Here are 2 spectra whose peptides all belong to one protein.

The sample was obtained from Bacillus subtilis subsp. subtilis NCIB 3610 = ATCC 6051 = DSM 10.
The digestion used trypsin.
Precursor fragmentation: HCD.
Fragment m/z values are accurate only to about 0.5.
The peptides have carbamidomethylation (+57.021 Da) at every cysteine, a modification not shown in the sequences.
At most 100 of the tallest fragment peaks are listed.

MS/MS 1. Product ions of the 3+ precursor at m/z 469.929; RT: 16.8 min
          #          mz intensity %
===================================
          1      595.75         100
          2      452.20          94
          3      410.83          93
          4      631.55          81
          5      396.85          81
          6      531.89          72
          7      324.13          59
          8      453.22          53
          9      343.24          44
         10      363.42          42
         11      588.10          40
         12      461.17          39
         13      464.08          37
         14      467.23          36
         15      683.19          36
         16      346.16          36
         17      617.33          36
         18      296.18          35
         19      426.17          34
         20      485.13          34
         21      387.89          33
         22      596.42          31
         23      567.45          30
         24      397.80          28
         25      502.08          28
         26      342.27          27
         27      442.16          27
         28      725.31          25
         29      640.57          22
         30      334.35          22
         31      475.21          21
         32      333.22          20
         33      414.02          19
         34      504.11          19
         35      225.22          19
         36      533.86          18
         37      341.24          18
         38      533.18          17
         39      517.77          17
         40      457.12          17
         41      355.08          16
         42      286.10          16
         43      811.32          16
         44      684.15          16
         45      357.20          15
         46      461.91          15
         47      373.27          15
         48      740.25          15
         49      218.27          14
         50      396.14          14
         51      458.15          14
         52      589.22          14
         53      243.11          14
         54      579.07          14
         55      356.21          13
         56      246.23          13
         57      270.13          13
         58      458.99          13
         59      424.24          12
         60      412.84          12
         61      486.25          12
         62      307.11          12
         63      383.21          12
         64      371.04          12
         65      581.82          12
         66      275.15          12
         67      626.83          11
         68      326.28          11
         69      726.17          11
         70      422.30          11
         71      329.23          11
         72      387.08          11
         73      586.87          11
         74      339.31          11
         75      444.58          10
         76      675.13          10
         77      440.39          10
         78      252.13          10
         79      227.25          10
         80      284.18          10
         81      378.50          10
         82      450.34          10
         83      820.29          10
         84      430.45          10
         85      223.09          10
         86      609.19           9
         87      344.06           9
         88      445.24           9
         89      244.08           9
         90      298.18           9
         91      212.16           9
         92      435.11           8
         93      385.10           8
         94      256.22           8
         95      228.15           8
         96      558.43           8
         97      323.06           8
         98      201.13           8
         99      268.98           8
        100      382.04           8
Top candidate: RADAAK(+70.04)HLEAGAK (prob. 90%)
Explained peaks: y3 at 275.15; y4 at 346.16; y5 at 475.21; y6 at 588.10; y7 at 725.31; y7^2 at 363.42; y10^2 at 533.18; b3 at 343.24; b4 at 414.02; b5 at 485.13; b6 at 683.19; b6^2 at 342.27; b7 at 820.29; b7^2 at 410.83; b8^2 at 467.23; b9^2 at 531.89; b10^2 at 567.45; b11^2 at 595.75; b12^2 at 631.55; precursor-H2O^3 at 464.08; b5+i at 486.25; y6+i at 589.22; b6+i at 684.15; y7+i at 726.17

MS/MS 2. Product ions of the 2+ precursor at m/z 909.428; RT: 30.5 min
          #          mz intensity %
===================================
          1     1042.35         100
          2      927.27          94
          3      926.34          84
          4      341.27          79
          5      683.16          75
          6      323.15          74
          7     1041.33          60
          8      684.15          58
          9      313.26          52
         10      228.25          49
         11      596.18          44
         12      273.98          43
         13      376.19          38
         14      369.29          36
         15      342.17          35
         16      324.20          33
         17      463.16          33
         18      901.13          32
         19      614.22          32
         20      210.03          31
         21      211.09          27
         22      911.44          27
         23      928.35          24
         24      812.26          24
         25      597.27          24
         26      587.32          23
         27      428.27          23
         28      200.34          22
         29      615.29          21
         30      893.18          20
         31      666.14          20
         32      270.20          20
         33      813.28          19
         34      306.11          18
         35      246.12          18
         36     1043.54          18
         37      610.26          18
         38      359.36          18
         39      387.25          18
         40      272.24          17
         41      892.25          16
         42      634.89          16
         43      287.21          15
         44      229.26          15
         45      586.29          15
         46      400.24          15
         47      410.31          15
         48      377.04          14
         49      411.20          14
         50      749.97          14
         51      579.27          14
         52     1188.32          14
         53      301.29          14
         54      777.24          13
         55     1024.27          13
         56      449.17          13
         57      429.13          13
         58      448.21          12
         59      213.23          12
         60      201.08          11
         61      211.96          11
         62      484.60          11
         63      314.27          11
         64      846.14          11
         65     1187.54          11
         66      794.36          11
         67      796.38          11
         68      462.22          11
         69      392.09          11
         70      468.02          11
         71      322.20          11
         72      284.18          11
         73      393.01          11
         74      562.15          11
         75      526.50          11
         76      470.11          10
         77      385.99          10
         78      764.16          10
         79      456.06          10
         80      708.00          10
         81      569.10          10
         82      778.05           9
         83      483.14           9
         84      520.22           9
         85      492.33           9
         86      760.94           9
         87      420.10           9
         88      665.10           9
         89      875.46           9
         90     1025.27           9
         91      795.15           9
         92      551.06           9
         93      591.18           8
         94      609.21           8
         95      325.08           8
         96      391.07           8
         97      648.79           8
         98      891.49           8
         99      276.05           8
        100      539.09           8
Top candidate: KVISWYDNESGYSNR (prob. 99%)
Explained peaks: y3 at 376.19; y4 at 539.09; y5 at 596.18; y6 at 683.16; y7 at 812.26; y8 at 926.34; y9 at 1041.33; b2 at 228.25; b3 at 341.27; b4 at 428.27; b5 at 614.22; b6 at 777.24; b7 at 892.25; b2-H2O at 210.03; b3-H2O at 323.15; b4-H2O at 410.31; a3 at 313.26; a4 at 400.24; a5 at 586.29

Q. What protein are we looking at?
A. Glyceraldehyde-3-phosphate dehydrogenase 1 (gapA, P09124).

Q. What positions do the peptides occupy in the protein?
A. RADAAKHLEAGAK (103-115), KVISWYDNESGYSNR (308-322).

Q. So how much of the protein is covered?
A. The covered part amounts to 28 of 335 residues (8%).